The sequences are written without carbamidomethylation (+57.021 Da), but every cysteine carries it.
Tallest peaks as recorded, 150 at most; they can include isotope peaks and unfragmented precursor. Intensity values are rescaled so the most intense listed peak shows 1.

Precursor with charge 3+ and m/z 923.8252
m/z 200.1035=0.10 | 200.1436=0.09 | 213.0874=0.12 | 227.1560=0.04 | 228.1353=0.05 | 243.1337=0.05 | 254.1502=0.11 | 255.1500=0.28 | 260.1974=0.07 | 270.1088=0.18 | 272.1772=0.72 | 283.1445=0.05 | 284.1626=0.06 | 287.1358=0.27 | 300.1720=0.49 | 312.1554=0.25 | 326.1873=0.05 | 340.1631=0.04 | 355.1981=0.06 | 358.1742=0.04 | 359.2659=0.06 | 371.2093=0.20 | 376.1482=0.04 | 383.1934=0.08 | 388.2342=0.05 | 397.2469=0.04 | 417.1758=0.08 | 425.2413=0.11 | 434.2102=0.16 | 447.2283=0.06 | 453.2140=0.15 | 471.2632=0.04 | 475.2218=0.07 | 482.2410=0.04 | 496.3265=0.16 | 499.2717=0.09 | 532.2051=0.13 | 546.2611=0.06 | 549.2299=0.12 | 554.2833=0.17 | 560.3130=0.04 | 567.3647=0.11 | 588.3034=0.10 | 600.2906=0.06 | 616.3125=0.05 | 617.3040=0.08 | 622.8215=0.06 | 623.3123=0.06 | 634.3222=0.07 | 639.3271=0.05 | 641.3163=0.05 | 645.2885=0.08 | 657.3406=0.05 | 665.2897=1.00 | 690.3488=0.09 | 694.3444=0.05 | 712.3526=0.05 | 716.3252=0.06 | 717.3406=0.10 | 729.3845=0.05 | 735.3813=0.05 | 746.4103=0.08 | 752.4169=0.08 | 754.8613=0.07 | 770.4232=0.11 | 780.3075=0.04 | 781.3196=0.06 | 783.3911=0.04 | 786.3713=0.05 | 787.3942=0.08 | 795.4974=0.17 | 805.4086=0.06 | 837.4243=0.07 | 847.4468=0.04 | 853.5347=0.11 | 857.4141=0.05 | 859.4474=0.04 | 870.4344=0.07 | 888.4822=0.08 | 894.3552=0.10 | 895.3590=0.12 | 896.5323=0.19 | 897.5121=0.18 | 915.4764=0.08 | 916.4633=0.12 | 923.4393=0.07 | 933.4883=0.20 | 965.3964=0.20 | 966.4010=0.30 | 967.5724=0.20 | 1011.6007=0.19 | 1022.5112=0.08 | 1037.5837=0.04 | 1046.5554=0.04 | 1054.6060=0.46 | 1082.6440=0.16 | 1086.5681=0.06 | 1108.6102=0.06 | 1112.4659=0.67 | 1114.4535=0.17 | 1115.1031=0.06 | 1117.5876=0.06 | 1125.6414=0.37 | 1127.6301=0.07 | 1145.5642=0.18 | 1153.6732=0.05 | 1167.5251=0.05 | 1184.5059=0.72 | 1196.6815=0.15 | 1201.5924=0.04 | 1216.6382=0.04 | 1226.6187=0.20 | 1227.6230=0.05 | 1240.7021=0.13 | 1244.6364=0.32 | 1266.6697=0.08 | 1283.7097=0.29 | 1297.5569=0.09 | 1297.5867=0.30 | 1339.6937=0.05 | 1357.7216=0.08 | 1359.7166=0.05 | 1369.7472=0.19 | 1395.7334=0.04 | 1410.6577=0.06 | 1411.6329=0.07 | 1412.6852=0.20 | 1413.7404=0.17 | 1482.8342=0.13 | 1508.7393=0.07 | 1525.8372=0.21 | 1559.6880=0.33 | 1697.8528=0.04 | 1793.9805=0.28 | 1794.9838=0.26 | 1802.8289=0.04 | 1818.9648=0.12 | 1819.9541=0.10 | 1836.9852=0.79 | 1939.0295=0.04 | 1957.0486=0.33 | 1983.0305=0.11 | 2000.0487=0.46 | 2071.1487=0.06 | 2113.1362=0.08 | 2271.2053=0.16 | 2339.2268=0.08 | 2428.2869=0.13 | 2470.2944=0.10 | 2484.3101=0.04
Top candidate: WLAQGTIYPDVIESAASATGK[Carbamyl]AHVIK
ID confidence: highly likely
Runners-up: none close
Chemical formula: C125H197N33O38 | Matched intensity: 43% | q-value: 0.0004 | Residues the ladder does not order: W1-L2, G5-T6, P9-D10, T19-K21, I25-K26
Explained peaks: [(200.1035, "int(AQ)"), (213.0874, "int(PD)"), (243.1337, "int(IE)"), (260.1974, "y2"), (272.1772, "a2"), (287.1358, "int(QGT)"), (300.1720, "b2"), (312.1554, "int(PDV)"), (358.1742, "int(AQGT)"), (359.2659, "y3"), (371.2093, "b3"), (425.2413, "int(PDVI)"), (475.2218, "int(YPDV)"), (482.2410, "b4-NH3"), (496.3265, "y4"), (499.2717, "b4"), (554.2833, "int(PDVIE)"), (567.3647, "y5"), (639.3271, "b6-H2O"), (641.3163, "int(PDVIES)"), (657.3406, "b6"), (752.4169, "b7-H2O"), (770.4232, "b7"), (896.5323, "y8"), (915.4764, "b8-H2O"), (916.4633, "b8-NH3"), (933.4883, "b8"), (967.5724, "y9"), (1037.5837, "y10-NH3"), (1054.6060, "y10"), (1108.6102, "y11-NH3"), (1125.6414, "y11"), (1145.5642, "b10"), (1196.6815, "y12"), (1216.6382, "a11"), (1226.6187, "b11-H2O"), (1227.6230, "b11-H2O M+1"), (1244.6364, "b11"), (1283.7097, "y13"), (1357.7216, "b12"), (1395.7334, "y14-NH3"), (1525.8372, "y15"), (1697.8528, "b16-H2O"), (1818.9648, "y18-H2O"), (1819.9541, "y18-H2O M+1"), (1836.9852, "y18"), (1983.0305, "y19-NH3"), (2000.0487, "y19"), (2113.1362, "y20"), (2271.2053, "y22"), (2470.2944, "y24")]

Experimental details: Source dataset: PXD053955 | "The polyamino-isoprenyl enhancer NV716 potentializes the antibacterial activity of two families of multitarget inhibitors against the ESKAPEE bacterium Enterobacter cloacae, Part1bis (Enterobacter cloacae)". The sample was taken from Enterobacter cloacae. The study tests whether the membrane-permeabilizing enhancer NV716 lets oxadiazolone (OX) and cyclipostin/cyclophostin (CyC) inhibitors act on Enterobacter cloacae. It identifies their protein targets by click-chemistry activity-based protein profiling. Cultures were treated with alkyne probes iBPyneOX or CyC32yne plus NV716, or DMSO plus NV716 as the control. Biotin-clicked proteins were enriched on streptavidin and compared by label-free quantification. Recorded for this sample: strain: ATCC 23355; material: cell lysate; extract: streptavidin enrichment of click-labelled proteins. Cleavage enzyme: trypsin. These spectra were measured on Q Exactive Plus. Fragment m/z values are singly charged equivalents where a charge could be assigned, and as recorded otherwise.